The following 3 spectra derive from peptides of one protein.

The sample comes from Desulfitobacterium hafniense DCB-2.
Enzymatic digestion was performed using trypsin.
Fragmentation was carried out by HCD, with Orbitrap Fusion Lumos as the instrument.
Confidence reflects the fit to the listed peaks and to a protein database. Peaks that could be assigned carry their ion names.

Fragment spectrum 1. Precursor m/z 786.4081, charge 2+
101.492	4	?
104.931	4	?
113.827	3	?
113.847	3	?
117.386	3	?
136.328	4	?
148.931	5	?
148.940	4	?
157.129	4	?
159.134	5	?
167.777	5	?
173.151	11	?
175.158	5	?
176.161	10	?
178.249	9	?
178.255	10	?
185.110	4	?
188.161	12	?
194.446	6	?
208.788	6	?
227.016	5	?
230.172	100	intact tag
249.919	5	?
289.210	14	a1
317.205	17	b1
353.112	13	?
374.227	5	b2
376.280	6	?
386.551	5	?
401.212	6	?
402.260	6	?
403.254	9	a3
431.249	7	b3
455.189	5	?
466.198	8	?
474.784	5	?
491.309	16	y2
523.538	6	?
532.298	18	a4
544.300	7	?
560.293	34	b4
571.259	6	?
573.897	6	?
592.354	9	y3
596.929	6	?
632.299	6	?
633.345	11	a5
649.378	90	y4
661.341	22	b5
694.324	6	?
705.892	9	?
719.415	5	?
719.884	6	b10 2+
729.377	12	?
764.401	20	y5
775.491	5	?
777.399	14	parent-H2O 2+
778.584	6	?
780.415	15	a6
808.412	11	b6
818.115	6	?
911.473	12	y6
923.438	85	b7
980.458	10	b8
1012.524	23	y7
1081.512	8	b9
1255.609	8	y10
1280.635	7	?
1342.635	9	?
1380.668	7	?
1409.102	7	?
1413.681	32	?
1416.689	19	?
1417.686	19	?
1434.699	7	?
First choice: [+229.1629]-SGGETFDGTK[+229.1629]D
P(correct): 99%

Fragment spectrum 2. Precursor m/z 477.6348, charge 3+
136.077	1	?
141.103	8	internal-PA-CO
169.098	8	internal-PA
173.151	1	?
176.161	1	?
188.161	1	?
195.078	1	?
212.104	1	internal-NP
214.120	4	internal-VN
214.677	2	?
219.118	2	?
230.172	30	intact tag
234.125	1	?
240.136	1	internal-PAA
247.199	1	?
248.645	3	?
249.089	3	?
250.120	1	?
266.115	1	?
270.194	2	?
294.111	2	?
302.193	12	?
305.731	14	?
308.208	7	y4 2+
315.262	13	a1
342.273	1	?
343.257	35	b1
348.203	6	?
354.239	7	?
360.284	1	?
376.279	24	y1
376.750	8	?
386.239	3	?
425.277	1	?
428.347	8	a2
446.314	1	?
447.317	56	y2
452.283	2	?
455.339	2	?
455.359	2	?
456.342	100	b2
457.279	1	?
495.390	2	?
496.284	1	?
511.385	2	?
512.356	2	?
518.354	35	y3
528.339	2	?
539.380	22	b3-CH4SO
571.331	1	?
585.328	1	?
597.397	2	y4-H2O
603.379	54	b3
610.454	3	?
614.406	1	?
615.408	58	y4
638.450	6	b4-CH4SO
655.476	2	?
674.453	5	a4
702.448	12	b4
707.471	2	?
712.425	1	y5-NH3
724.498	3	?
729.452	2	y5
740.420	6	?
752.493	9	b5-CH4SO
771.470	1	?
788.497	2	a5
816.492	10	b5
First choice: [+229.1629]-IIM[+15.9949]VNPAAK[+229.1629]
P(correct): 99%

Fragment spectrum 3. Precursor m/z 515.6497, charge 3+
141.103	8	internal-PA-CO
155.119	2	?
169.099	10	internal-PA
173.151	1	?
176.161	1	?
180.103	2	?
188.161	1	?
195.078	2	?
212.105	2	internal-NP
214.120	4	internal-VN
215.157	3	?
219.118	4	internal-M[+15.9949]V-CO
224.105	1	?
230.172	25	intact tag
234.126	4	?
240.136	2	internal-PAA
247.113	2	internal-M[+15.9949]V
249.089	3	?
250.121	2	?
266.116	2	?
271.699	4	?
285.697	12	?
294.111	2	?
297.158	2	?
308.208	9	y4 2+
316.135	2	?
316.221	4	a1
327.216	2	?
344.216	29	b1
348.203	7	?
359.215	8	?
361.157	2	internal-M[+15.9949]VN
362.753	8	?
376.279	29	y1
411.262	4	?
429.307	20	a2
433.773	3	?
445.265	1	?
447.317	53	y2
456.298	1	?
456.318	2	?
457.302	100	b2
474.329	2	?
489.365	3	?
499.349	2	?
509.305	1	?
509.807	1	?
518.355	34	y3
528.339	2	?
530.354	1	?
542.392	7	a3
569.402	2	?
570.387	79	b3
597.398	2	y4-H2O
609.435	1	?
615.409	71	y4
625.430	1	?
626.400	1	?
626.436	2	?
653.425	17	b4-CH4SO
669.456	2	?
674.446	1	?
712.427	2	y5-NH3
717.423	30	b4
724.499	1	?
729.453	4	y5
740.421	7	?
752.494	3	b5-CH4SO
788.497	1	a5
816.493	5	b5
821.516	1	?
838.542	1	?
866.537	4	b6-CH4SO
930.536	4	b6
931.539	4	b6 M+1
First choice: [+229.1629]-NIIM[+15.9949]VNPAAK[+229.1629]
P(correct): 99%

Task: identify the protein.
Electron transfer flavoprotein small subunit (Dhaf_2776, B8FX81).

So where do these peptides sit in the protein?
SGGETFDGTKD (238-248), NIIMVNPAAK (264-273), IIMVNPAAK (265-273).

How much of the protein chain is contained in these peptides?
Covered residues: 21/277 (8%).